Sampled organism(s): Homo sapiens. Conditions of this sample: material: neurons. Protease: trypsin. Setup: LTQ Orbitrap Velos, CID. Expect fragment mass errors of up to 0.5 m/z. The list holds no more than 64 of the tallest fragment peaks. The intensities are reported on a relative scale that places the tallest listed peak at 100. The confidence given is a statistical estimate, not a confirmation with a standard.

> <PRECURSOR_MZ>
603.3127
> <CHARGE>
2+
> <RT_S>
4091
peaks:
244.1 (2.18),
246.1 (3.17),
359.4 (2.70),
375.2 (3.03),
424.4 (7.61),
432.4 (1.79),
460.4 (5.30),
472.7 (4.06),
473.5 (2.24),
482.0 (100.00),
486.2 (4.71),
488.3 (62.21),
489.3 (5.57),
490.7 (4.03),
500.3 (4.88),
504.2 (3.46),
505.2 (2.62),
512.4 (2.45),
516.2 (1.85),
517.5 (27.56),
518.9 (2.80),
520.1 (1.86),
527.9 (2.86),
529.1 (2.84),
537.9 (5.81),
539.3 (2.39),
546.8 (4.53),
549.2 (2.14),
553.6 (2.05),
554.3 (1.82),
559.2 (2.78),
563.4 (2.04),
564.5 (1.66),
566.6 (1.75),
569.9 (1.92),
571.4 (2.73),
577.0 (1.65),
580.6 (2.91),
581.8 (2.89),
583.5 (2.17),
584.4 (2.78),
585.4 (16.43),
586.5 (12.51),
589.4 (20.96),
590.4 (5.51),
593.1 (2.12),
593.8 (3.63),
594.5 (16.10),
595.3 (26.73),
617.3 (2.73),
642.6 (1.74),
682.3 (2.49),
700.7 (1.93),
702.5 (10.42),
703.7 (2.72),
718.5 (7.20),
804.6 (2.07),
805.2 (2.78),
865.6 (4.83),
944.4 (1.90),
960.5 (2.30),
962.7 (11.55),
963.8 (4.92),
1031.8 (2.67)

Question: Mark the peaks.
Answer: 246.1 y2 +AR | 375.2 y3 +E | 488.3 y4 +L | 617.3 y5 +E | 589.4 b5 | 718.5 b6 +E | 960.5 b8 +LE | 571.4 b5-H2O | 594.5 prec-H2O++ | 489.3 y4 M+1 | 590.4 b5 M+1

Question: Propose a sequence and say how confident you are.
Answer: {"LM[Oxidation]EAKELEAR": 0.98}

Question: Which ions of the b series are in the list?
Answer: b5, b6 and b8.

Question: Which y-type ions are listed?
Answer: y2, y3, y4 and y5.

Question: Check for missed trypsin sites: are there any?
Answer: Cleavage did not occur after K5; the total is 1.